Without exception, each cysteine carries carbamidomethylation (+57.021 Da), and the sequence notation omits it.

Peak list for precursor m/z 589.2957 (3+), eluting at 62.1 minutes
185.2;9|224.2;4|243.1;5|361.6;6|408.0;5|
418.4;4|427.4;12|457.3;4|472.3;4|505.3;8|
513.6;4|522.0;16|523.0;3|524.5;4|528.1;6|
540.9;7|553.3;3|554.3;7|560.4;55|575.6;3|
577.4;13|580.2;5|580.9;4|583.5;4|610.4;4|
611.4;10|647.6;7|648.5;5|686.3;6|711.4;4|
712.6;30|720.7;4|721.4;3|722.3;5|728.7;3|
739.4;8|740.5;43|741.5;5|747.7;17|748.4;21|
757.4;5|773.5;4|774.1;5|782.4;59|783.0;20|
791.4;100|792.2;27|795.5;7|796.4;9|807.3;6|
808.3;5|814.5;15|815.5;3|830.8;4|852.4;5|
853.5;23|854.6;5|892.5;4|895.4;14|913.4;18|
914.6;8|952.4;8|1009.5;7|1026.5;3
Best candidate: SPSAEDVAGVLESYHAK[+6.0201]
Estimated confidence: confident
Modifications: a heavy SILAC label on K17
Backbone bonds with an ion: 12 of 16
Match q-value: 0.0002
Residues whose order the peaks leave open: D6-V7, S13-H15, A16-K17
Interpreted peaks: 185.2 -> b2 | 224.2 -> y2 | 427.4 -> y7 2+ | 457.3 -> b10 2+ | 472.3 -> b5 | 505.3 -> y9 2+ | 540.9 -> y10 2+ | 560.4 -> y16 3+ | 611.4 -> y5 | 686.3 -> b7 | 712.6 -> y13 2+ | 722.3 -> y6-H2O | 740.5 -> y6 | 741.5 -> y6 iso1 | 747.7 -> y14 2+ | 757.4 -> b8 | 782.4 -> y15-H2O 2+ | 791.4 -> y15 2+ | 796.4 -> b9-H2O | 814.5 -> b9 | 815.5 -> b9 iso1 | 853.5 -> y7 | 854.6 -> y7 iso1 | 895.4 -> b10-H2O | 913.4 -> b10 | 914.6 -> b10 iso1 | 952.4 -> y8 | 1009.5 -> y9 | 1026.5 -> b11

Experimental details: The sample is from Mus musculus. Experimental condition: strain: TtT/GF; material: cultured cells; silac mix: vehicle (light) and TGFβ (heavy); fraction: fraction 5. The digest was prepared with trypsin. The instrument in this experiment was LTQ Orbitrap. Low-resolution MS/MS; allow 0.5 m/z on fragment masses.